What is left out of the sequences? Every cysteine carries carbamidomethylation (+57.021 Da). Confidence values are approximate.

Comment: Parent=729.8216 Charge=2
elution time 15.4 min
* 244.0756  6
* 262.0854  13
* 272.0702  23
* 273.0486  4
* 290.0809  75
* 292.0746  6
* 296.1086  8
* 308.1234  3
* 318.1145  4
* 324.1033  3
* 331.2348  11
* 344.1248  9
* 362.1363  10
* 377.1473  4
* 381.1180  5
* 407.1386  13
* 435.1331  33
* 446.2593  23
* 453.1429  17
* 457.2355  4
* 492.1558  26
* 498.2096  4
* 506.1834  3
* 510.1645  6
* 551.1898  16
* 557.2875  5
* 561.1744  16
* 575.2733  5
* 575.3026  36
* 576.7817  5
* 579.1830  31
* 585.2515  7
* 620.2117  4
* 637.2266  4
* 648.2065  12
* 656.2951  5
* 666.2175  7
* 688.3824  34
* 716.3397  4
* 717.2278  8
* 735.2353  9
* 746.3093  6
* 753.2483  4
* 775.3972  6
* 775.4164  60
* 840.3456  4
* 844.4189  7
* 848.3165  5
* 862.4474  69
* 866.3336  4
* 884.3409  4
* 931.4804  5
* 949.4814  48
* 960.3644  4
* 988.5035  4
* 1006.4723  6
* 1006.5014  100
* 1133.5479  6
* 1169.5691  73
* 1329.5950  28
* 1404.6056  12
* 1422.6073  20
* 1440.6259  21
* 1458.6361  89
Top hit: ECYGSSSLEDALK
Reliability: 99%
Elemental formula: C60H95N15O25S; Intensity explained: 75%; Cleavages seen: 10 of 12; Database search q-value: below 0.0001; Observed mass: 1457.629 Da
Explained peaks:
| m/z | ion |
|---|---|
| 262.0854 | a_2+ |
| 272.0702 | b_2-H2O+ |
| 290.0809 | b_2+ |
| 308.1234 | int. YGS |
| 331.2348 | y_3+ |
| 435.1331 | b_3-H2O+ |
| 446.2593 | y_4+ |
| 453.1429 | b_3+ |
| 492.1558 | b_4-H2O+ |
| 510.1645 | b_4+ |
| 557.2875 | y_5-H2O+ |
| 575.3026 | y_5+ |
| 579.1830 | b_5-H2O+ |
| 656.2951 | y_12-H2O++ |
| 666.2175 | b_6-H2O+ |
| 688.3824 | y_6+ |
| 753.2483 | b_7-H2O+ |
| 775.4164 | y_7+ |
| 862.4474 | y_8+ |
| 866.3336 | b_8-H2O+ |
| 884.3409 | b_8+ |
| 949.4814 | y_9+ |
| 1006.5014 | y_10+ |
| 1169.5691 | y_11+ |
| 1329.5950 | y_12+ |
| 1458.6361 | precursor+ |

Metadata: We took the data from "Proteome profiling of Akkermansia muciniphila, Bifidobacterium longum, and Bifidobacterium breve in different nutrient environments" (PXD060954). Sampled organism(s): Akkermansia muciniphila ATCC BAA-835. Digestion: trypsin. Data were collected on timsTOF Pro.